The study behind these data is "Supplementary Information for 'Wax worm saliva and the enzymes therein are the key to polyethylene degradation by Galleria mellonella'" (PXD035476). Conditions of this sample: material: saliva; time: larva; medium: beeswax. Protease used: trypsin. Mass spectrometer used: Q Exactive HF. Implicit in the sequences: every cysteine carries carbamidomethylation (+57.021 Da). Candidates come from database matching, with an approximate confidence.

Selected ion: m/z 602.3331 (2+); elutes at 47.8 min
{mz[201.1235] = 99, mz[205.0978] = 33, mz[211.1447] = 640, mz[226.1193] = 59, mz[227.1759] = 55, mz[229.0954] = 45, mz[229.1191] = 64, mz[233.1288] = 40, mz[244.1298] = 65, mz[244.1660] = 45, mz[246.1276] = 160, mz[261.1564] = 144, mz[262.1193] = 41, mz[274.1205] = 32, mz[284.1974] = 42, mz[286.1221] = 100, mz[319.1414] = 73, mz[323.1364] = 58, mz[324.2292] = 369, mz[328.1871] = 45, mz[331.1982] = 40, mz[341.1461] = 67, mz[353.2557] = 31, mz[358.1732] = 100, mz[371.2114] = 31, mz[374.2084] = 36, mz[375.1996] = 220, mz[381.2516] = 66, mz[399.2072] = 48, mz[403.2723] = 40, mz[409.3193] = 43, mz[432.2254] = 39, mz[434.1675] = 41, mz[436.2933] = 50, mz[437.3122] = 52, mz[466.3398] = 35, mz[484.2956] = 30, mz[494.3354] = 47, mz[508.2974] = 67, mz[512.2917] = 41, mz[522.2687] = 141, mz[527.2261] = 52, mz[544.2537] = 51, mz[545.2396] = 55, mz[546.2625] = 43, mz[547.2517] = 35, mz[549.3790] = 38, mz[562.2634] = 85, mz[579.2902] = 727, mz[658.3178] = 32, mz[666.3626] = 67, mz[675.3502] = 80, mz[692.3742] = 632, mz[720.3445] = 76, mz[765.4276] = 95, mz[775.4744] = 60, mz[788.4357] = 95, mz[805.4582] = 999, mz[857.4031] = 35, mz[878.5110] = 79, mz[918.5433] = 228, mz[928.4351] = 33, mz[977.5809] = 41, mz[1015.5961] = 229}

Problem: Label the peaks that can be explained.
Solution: 261.1564 = y2, 375.1996 = y3, 522.2687 = y4, 579.2902 = y5, 692.3742 = y6, 805.4582 = y7, 918.5433 = y8, 1015.5961 = y9, 508.2974 = y9²⁺, 286.1221 = b3, 399.2072 = b4, 512.2917 = b5, 244.1298 = y2-NH3, 358.1732 = y3-NH3, 562.2634 = y5-NH3, 675.3502 = y6-NH3, 788.4357 = y7-NH3, 371.2114 = a4, 484.2956 = a5, 205.0978 = int(GF), 211.1447 = int(PI), 227.1759 = int(IL), 229.0954 = int(NN), 262.1193 = int(FN), 284.1974 = int(LLG), 319.1414 = int(GFN), 324.2292 = int(PIL), 432.2254 = int(LGFN), 437.3122 = int(PILL), 494.3354 = int(PILLG)

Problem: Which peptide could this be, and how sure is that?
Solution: GMPILLGFNNK (near certain)

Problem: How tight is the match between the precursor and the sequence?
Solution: We calculate m/z 602.3314, so the error is +2.9 ppm.

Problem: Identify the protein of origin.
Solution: Acetylcholinesterase-like protein (AchL, A0A3G1T174), residues 321 to 331; number of other genes with the same peptide: 3.

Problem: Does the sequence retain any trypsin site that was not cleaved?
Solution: None were missed.

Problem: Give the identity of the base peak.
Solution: The identity of the m/z 805.4582 peak is y7: the last 7 residues (LLGFNNK), charge 1+.